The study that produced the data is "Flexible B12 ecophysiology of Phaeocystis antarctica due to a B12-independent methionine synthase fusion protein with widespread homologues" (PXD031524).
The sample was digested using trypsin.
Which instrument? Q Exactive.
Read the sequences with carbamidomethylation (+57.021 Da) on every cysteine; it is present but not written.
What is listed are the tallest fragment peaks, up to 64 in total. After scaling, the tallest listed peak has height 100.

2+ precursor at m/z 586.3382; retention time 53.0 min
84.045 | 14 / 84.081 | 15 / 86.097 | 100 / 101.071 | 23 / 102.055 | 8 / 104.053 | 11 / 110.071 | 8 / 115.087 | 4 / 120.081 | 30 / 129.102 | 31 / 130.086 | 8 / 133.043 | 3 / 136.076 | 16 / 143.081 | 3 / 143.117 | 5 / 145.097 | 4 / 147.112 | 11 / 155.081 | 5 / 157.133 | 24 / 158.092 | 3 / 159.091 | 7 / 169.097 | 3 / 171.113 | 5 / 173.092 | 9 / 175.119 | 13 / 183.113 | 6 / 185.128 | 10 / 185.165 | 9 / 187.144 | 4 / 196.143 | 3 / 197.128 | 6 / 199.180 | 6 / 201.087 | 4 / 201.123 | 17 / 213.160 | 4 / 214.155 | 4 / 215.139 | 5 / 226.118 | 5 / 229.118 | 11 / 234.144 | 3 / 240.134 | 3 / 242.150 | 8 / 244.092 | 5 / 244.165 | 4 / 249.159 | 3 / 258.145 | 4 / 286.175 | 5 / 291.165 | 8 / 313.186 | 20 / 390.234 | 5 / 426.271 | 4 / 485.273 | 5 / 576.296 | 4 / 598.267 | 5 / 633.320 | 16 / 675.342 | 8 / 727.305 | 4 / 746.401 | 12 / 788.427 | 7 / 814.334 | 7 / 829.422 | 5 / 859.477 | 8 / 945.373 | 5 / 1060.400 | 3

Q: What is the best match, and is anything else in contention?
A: AIQILGGEVGSK [0.99]

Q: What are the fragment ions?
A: 86.097 Imm-L/I, 129.102 y1-H2O, 157.133 a2, 101.071 Imm-Q, 313.186 b3, 633.320 y7, 84.081 Imm-K-NH3, 84.045 Imm-E-H2O, 746.401 y8, 147.112 y1, 185.128 b2, 291.165 y3, 130.086 y1-NH3, 102.055 Imm-E, 485.273 y10-H2O 2+, 390.234 y4, 244.092 int(GGE), 426.271 b4, 576.296 y6, 234.144 y2
Likely co-fragmented peptide: LDMSEYMER [z=2] - 175.119 y1, 229.118 b2, 598.267 y4, 727.305 y5, 814.334 y6, 945.373 y7, 1060.400 y8